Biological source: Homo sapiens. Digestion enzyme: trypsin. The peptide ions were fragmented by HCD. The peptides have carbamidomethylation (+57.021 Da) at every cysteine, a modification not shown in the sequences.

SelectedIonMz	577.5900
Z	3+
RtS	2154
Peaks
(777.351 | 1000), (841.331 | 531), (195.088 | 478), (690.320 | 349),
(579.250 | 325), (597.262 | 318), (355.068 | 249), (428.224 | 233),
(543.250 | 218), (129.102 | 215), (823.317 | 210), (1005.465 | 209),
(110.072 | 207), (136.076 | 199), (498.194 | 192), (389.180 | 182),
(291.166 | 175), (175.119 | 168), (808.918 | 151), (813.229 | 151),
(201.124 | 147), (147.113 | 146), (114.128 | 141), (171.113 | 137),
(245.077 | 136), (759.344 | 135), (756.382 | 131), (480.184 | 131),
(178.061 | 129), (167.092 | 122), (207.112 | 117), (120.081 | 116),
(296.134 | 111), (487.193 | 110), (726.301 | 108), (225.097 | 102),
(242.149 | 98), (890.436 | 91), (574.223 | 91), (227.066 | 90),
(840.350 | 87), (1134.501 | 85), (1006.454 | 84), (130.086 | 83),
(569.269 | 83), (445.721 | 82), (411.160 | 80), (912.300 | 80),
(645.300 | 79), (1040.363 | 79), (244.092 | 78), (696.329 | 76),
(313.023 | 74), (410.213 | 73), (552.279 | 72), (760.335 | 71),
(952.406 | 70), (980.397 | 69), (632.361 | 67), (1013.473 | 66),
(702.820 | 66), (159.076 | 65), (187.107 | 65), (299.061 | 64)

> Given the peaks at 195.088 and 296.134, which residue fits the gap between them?
Measured gap 101.046 versus residue mass 101.048: a match to threonine (T).

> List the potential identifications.
GHTDSVQ[Deamidated]DISFDHSGK - confident, 99%

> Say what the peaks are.
mz,ion
110.07,Imm-H
120.08,Imm-F
129.10,y(1)-18
130.09,y(1)-17
147.11,y(1)
167.09,a(2)
187.11,y(2)-17
195.09,b(2)
201.12,int. IS
225.10,int. HS
245.08,int. Q[Deamidated]D
291.17,y(3)
296.13,b(3)
389.18,y(7)^2
410.21,y(4)-18
411.16,b(4)
428.22,y(4)
445.72,y(8)^2
480.18,b(5)-18
487.19,int. SFDH
498.19,b(5)
543.25,y(5)
569.27,a(6)
579.25,b(6)-18
597.26,b(6)
690.32,y(6)
726.30,b(7)
759.34,y(7)-18
777.35,y(7)
823.32,b(8)-18
841.33,b(8)
890.44,y(8)
1005.47,y(9)
1134.50,y(10)

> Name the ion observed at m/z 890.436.
The annotation at m/z 890.436 is y(8), which stands for the last 8 residues (ISFDHSGK), charge 1+.